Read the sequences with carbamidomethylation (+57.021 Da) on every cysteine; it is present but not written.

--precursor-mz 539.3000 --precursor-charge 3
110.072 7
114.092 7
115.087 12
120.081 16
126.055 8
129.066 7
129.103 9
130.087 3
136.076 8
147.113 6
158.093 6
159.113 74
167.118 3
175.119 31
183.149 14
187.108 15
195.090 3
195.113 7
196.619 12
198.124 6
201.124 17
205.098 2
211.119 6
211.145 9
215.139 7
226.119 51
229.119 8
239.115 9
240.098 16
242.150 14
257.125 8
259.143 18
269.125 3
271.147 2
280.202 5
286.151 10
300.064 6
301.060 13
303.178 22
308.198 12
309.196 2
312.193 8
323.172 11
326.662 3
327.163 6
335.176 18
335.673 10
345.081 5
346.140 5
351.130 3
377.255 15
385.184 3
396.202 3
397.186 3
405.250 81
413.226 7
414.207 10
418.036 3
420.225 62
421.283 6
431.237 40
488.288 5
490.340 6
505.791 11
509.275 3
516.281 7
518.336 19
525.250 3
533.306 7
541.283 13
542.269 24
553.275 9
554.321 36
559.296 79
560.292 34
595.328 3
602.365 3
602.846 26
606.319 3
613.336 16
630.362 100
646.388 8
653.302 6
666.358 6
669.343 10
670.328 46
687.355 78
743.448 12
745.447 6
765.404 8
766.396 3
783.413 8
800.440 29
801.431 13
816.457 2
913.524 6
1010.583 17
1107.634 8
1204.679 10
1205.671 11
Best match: SVPQPPPLLQQQQR
ID confidence: confident
Close rivals: -
Mods: none; Chemical formula: C71H118N22O21; Intensity explained: 69%; Cleavages seen: 11 of 13; Species: Homo sapiens; Neutral mass: 1614.878 Da; Order taken from the database: S1-V2, P3-Q4
Assignments:
158.093,y(1)-NH3
159.113,a(2)
167.118,int PP-CO
175.119,y(1)
183.149,int PL-CO
187.108,b(2)
195.113,int PP
198.124,int PQ-CO
211.145,int PL
226.119,int PQ
242.150,int LQ
257.125,int QQ
286.151,y(2)-NH3
303.178,y(2)
308.198,int PPL
323.172,int PQP
385.184,int QQQ
405.250,int PPPL
413.226,y(3)-H2O
414.207,y(3)-NH3
420.225,int PQPP
421.283,int PPLL
431.237,y(3)
505.791,y(8)++
509.275,b(5)
518.336,int PPPLL
533.306,p-H2O+++
541.283,y(4)-H2O
542.269,y(4)-NH3
554.321,y(9)++
559.296,y(4)
602.846,y(10)++
606.319,b(6)
630.362,int PQPPPL
670.328,y(5)-NH3
687.355,y(5)
783.413,y(6)-NH3
800.440,y(6)
816.457,b(8)
913.524,y(7)
1010.583,y(8)
1107.634,y(9)
1204.679,y(10)

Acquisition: Species: Homo sapiens. Fragmentation method: HCD.